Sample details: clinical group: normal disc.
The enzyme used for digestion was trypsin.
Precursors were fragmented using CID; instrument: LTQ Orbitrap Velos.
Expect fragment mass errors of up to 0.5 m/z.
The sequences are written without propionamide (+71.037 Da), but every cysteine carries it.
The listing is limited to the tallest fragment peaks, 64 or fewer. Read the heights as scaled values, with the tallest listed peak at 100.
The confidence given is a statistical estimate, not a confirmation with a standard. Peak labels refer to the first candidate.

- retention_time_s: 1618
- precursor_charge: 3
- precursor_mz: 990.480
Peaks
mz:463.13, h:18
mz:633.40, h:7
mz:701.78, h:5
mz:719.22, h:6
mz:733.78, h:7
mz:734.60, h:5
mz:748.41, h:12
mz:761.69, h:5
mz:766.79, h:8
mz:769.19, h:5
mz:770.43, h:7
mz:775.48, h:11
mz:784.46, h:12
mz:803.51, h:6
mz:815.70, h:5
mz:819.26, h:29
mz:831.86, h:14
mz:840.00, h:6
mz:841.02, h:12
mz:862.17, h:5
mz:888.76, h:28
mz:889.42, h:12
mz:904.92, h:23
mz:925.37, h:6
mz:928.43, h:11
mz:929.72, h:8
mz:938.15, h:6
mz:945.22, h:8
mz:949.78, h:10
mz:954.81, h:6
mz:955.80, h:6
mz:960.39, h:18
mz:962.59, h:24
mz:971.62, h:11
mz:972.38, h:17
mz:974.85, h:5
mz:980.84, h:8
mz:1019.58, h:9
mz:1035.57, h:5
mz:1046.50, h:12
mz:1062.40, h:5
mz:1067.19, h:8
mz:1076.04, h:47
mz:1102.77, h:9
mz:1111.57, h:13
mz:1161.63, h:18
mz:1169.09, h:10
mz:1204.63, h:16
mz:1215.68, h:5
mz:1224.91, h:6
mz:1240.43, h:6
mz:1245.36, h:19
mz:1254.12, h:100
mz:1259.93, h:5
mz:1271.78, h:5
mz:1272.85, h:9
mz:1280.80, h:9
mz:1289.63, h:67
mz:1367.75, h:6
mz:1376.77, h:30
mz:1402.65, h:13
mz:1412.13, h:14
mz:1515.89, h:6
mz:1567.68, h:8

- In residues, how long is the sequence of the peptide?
  Number of residues: 28.

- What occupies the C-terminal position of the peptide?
  K = lysine.

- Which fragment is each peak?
  463.13 -> y4 | 633.40 -> y6 +AV | 748.41 -> y7 +D | 819.26 -> y8 +A | 1046.50 -> y10 +NI | 1161.63 -> y11 +D | 1289.63 -> y12 +Q | 1402.65 -> y13 +L | 701.78 -> y13²⁺ | 1515.89 -> y14 +L | 1215.68 -> y22²⁺ | 1272.85 -> y23²⁺ +N | 1035.57 -> b10 | 1567.68 -> b15 | 784.46 -> b15²⁺ | 841.02 -> b16²⁺ +L | 904.92 -> b17²⁺ +Q | 962.59 -> b18²⁺ +D | 1019.58 -> b19²⁺ +N | 1076.04 -> b20²⁺ +I | 1111.57 -> b21²⁺ +A | 1169.09 -> b22²⁺ +D | 1204.63 -> b23²⁺ +A | 1254.12 -> b24²⁺ +V | 1376.77 -> b26²⁺ +AC | 1412.13 -> b27²⁺ +A | 775.48 -> b15-H2O²⁺ | 831.86 -> b16-H2O²⁺ | 1102.77 -> b21-H2O²⁺ | 1245.36 -> b24-H2O²⁺ | 1280.80 -> b25-H2O²⁺ | 1367.75 -> b26-H2O²⁺

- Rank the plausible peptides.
  TPGAVNACHLSCSALLQDNIADAVACAK
Assignment confidence: 0.99

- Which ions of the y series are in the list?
  y4, y6, y7, y8, y10, y11, y12, y13, y14, y22 and y23.

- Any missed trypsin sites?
  It has none.

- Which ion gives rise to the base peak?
  For m/z 1254.12, the assignment is b24²⁺: the first 24 residues (TPGAVNACHLSCSALLQDNIADAV), charge 2+.

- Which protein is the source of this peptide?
  Lysozyme C (LYZ, P61626), residues 88 to 115.